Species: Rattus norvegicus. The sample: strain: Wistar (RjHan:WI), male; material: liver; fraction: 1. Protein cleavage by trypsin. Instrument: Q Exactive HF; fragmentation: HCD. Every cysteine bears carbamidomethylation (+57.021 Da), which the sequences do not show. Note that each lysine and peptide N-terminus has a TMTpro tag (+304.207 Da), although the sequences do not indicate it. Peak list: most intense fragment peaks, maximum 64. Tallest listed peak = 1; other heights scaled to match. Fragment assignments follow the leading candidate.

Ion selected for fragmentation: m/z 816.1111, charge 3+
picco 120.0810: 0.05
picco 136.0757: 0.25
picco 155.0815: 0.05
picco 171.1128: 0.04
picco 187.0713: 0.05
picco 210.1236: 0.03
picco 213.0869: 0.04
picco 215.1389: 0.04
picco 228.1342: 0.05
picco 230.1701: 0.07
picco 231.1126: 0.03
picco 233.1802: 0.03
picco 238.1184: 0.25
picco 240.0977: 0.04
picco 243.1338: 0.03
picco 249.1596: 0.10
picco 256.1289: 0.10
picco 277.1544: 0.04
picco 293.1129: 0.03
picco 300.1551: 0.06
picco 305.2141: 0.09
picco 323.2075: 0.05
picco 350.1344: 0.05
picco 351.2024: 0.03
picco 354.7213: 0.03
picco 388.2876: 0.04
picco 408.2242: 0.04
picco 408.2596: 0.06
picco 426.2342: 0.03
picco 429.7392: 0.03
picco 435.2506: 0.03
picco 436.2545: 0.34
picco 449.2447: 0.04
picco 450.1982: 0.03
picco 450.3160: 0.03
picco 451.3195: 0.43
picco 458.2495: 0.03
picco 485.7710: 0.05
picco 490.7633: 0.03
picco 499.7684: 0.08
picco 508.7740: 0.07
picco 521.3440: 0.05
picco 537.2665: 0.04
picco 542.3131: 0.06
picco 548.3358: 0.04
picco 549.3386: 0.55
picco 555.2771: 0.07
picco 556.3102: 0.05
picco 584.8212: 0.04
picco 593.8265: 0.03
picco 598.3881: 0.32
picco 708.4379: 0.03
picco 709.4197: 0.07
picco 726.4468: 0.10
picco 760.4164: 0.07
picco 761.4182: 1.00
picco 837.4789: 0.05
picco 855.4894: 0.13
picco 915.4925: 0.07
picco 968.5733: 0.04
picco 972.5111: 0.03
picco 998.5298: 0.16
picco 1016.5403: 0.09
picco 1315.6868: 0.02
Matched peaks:
m/z 451.3195: y1
m/z 598.3881: y2
m/z 726.4468: y3
m/z 855.4894: y4
m/z 968.5733: y5
m/z 436.2545: b1
m/z 549.3386: b2
m/z 761.4182: b4
m/z 915.4925: b6
m/z 1016.5403: b7
m/z 1315.6868: b10
m/z 708.4379: y3-H2O
m/z 709.4197: y3-NH3
m/z 837.4789: y4-H2O
m/z 998.5298: b7-H2O
m/z 408.2596: a1
m/z 521.3440: a2
m/z 155.0815: internal-PG
m/z 171.1128: internal-LG
m/z 187.0713: internal-GE
m/z 213.0869: internal-PD
m/z 215.1389: internal-TL
m/z 238.1184: internal-PGT-H2O
m/z 243.1338: internal-IE
m/z 249.1596: internal-YI-CO
m/z 256.1289: internal-PGT
m/z 277.1544: internal-YI
m/z 293.1129: internal-EY
m/z 300.1551: internal-LGE
m/z 350.1344: internal-GEY
m/z 426.2342: internal-PGTLG
m/z 555.2771: internal-PGTLGE
m/z 120.0810: imm(F)
m/z 136.0757: imm(Y)
m/z 305.2141: cleaved tag
Peptide matches:
1) MLPDPGTLGEYIEQFK | very high, 99%
Modified residues: only the fixed ones; Chemical formula: C100[13C]14H178N20[15N]4O32S; Precursor error: +0.2 ppm; Matched intensity: 80%; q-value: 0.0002; Observed mass: 2445.311 Da